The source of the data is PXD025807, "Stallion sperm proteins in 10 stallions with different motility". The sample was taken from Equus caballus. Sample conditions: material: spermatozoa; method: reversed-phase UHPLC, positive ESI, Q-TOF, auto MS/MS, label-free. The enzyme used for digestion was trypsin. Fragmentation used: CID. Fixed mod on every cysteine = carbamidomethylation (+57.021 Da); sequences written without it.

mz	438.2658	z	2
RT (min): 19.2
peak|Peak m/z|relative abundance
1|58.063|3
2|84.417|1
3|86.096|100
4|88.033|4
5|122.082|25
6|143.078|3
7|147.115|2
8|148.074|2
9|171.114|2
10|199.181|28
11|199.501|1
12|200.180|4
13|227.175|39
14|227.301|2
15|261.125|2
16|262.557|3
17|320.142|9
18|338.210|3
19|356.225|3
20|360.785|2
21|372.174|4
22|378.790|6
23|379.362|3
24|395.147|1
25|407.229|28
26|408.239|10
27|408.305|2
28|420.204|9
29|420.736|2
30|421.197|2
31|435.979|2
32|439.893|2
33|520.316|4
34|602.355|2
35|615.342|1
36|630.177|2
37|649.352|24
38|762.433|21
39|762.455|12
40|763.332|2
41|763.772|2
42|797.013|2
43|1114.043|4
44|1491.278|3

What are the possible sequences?
ILEIPYK - good

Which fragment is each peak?
86.096 imm. L/I, 147.115 y1, 199.181 a2, 227.175 b2, 261.125 PY internal, 338.210 b3-H2O, 356.225 b3, 407.229 y3, 520.316 y4, 649.352 y5, 762.433 y6

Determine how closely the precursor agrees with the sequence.
Since the calculated m/z is 438.2655, the error works out to +0.7 ppm.

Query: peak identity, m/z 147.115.
The ion at m/z 147.115 is y1, corresponding to the last residue (K), charge 1+.